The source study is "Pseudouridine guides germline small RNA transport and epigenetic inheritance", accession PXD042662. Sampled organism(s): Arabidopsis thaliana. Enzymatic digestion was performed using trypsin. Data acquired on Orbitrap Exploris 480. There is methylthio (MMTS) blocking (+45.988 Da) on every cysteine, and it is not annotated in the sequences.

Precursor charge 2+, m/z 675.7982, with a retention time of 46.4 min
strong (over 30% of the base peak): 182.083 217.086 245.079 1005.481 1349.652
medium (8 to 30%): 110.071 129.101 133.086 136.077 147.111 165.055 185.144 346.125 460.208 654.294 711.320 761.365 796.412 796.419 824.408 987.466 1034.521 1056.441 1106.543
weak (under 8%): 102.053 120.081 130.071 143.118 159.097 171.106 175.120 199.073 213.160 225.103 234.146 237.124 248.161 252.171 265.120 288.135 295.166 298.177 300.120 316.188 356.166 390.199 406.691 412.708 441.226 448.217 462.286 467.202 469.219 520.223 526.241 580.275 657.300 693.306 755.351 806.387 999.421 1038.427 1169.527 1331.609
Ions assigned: 182.08: y1 +Y, 295.17: y2 +L, 761.37: y7, 1005.48: y9 +PF, 1106.54: y10 +T, 245.08: b2 +DE, 346.13: b3 +T, 999.42: b9, 1056.44: b10 +G, 1169.53: b11 +L, 657.30: y6-NH3, 987.47: y9-H2O, 1038.43: b10-H2O, 469.22: internal-PFSH, 526.24: internal-PFSHG, 110.07: Imm-H, 120.08: Imm-F, 136.08: Imm-Y
Assignment: DETPFSHGQGLY
ID confidence: 99%
Mods: none
Chemical formula: C60H83N15O21
Explained intensity: 39%
Bond coverage: 6 of 11
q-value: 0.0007
Termini: one end was not made by the enzyme